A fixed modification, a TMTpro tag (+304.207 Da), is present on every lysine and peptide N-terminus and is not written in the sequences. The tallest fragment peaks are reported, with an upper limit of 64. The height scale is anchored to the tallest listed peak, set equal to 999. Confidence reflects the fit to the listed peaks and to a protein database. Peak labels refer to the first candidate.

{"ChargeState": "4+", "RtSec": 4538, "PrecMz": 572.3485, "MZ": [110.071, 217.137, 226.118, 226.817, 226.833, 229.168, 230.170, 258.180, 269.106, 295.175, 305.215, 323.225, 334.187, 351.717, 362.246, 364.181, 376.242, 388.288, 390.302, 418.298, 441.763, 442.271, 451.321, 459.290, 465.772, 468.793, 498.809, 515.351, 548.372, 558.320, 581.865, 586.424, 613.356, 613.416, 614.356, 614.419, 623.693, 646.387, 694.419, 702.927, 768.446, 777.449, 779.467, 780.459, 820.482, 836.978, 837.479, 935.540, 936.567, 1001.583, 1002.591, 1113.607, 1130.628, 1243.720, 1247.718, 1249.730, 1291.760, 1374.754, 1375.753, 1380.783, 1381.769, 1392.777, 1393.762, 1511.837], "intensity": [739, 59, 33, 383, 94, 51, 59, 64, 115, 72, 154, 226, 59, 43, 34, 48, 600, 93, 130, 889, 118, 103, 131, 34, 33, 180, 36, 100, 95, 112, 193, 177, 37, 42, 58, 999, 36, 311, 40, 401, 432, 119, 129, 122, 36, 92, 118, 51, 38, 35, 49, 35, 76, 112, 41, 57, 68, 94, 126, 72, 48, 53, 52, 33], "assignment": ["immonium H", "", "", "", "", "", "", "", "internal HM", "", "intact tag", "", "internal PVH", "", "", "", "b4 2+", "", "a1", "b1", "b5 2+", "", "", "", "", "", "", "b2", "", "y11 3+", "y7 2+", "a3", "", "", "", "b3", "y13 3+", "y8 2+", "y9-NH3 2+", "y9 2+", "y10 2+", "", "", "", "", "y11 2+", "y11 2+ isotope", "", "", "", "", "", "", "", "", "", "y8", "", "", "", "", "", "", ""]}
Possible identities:
- IPVHMIETINKLNR, 0.90
PTMs: only the fixed ones | Calculated monoisotopic mass: 2285.3539 Da | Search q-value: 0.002 | Measured neutral mass: 2285.365 Da | Residues whose order the peaks leave open: T8-R14

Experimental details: Digest: trypsin. Instrument of acquisition: Orbitrap Fusion Lumos.